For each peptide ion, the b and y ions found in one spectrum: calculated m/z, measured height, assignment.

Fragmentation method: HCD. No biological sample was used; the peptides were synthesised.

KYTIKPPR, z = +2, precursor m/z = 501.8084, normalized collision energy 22
175.119(23) "y1"
272.172(14) "y2"
292.166(15) "b2"
356.229(17) "y6++"
369.224(23) "y3"
437.761(100) "y7++"
610.404(12) "y5"
634.392(22) "b5"
711.451(49) "y6"
874.515(22) "y7"

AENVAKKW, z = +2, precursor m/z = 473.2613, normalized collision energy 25
201.087(72) "b2"
205.097(24) "y1"
315.130(33) "b3"
333.192(24) "y2"
373.221(89) "y6++"
414.198(19) "b4"
437.743(19) "y7++"
532.324(50) "y4"
741.425(34) "b7"
745.436(100) "y6"

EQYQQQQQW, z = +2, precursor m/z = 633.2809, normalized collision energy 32
205.097(100) "y1"
258.108(73) "b2"
333.156(24) "y2"
421.172(22) "b3"
549.230(25) "b4"
677.289(27) "b5"
805.348(20) "b6"
933.406(8) "b7"

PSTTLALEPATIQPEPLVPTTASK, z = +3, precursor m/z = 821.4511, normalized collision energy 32
147.113(8) "y1"
185.092(6) "b2"
234.145(5) "y2"
286.140(5) "b3"
305.182(2) "y3"
387.187(6) "b4"
406.230(3) "y4"
457.271(20) "y9++"
500.271(11) "b5"
570.319(7) "y11++"
571.309(20) "b6"
604.330(100) "y6"
684.393(14) "b7"
703.398(20) "y7"
813.435(44) "b8"
910.488(3) "b9"
913.535(59) "y9"
981.525(5) "b10"
1042.578(4) "y10"
1082.573(9) "b11"
1139.631(56) "y11"
1195.657(3) "b12"
1267.689(3) "y12"
1323.715(3) "b13"
1420.768(2) "b14"
1481.821(2) "y14"

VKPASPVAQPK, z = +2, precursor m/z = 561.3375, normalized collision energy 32
147.113(1) "y1"
228.171(18) "b2"
244.166(8) "y2"
320.195(2) "y6++"
325.223(1) "b3"
363.711(4) "y7++"
372.224(3) "y3"
443.261(4) "y4"
447.756(62) "y9++"
511.803(11) "y10++"
542.330(2) "y5"
639.382(24) "y6"
726.414(24) "y7"
750.451(1) "b8"
797.452(11) "y8"
878.509(1) "b9"
894.504(100) "y9"
1022.599(1) "y10"

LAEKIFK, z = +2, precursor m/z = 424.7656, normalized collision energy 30
147.113(53) "y1"
185.128(36) "b2"
294.181(20) "y2"
314.171(5) "b3"
332.705(3) "y5++"
368.224(29) "y6++"
407.265(13) "y3"
442.266(27) "b4"
535.360(17) "y4"
555.350(10) "b5"
664.403(60) "y5"
702.419(8) "b6"
735.440(100) "y6"

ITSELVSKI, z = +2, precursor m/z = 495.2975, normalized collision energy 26
132.102(7) "y1"
215.139(46) "b2"
260.197(7) "y2"
302.171(1) "b3"
347.229(15) "y3"
429.750(3) "b8++"
431.214(10) "b4"
438.755(3) "y8++"
446.297(11) "y4"
544.298(3) "b5"
559.381(12) "y5"
643.366(4) "b6"
688.424(10) "y6"
730.398(3) "b7"
775.456(100) "y7"
858.493(8) "b8"
876.504(62) "y8"

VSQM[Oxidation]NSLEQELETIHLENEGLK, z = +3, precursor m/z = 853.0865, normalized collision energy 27
147.113(9) "y1"
159.113(6) "y3++"
187.108(9) "b2"
315.166(7) "b3"
462.202(10) "b4"
560.304(7) "y5"
577.314(9) "y10++"
641.836(7) "y11++"
689.346(8) "y6"
698.378(23) "y12++"
762.899(23) "y13++"
802.430(23) "y7"
826.928(38) "y14++"
891.449(76) "y15++"
939.489(33) "y8"
947.991(57) "y16++"
991.507(65) "y17++"
1048.529(100) "y18++"
1122.047(93) "y19++"
1153.621(10) "y10"
1229.592(12) "y21++"
1275.589(27) "b11"

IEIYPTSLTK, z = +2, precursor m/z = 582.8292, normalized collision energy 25
147.113(2) "y1"
243.134(100) "b2"
248.160(2) "y2"
323.692(6) "y6++"
356.218(30) "b3"
361.245(1) "y3"
405.224(3) "y7++"
448.277(2) "y4"
461.766(2) "y8++"
519.281(4) "b4"
526.287(1) "y9++"
549.324(2) "y5"
646.377(78) "y6"
804.414(1) "b7"
809.440(59) "y7"
917.498(1) "b8"
922.524(84) "y8"
1018.546(1) "b9"
1051.567(15) "y9"

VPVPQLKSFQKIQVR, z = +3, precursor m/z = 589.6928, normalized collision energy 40
175.119(35) "y1"
197.128(100) "b2"
258.169(2) "y4++"
274.187(8) "y2"
296.197(6) "b3"
322.216(1) "y5++"
393.250(1) "b4"
402.246(26) "y3"
459.780(1) "y7++"
503.296(7) "y8++"
515.330(35) "y4"
521.308(1) "b5"
567.343(15) "y9++"
623.885(21) "y10++"
643.425(27) "y5"
687.914(9) "y11++"
736.441(55) "y12++"
771.484(18) "y6"
785.975(4) "y13++"
834.501(1) "y14++"
918.552(21) "y7"
1005.584(62) "y8"
1133.679(36) "y9"
1246.763(26) "y10"
1374.822(4) "y11"
1471.874(3) "y12"

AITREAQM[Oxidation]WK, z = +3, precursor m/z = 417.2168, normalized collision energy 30
147.113(14) "y1"
185.128(11) "b2"
286.164(1) "b5++"
333.192(11) "y2"
459.229(2) "b8++"
480.228(5) "y3"
482.737(2) "y7++"
533.261(100) "y8++"
571.320(3) "b5"
589.803(19) "y9++"
679.323(1) "y5"
808.366(3) "y6"

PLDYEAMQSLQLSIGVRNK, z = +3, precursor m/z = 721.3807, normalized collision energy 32
147.113(76) "y1"
211.144(58) "b2"
261.156(59) "y2"
326.171(63) "b3"
417.257(11) "y3"
573.347(50) "y5"
618.277(28) "b5"
686.431(14) "y6"
689.314(50) "b6"
737.414(12) "y13++"
772.932(37) "y14++"
773.463(100) "y7"
886.547(51) "y8"
918.985(32) "y16++"
951.493(19) "b17++"
976.499(91) "y17++"
1014.605(44) "y9"
1033.041(16) "y18++"
1214.722(13) "y11"

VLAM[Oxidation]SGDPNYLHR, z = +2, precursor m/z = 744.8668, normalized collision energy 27
175.119(50) "y1"
213.160(21) "b2"
284.197(18) "b3"
312.178(13) "y2"
400.214(9) "y6++"
425.262(9) "y3"
431.232(11) "b4"
486.238(14) "y8++"
603.272(24) "y10++"
638.791(68) "y11++"
690.313(50) "b7"
695.333(26) "y12++"
799.421(100) "y6"
971.469(21) "y8"
1058.501(27) "y9"
1205.537(12) "y10"
1276.574(18) "y11"

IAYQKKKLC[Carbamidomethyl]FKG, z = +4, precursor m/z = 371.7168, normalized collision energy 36
185.128(13) "b2"
204.134(100) "y2"
351.203(38) "y3"
433.913(13) "y10+++"
504.805(36) "y8++"
511.233(61) "y4"
568.834(8) "y9++"
624.317(50) "y5"
650.366(14) "y10++"
752.412(70) "y6"
880.507(58) "y7"
1008.602(18) "y8"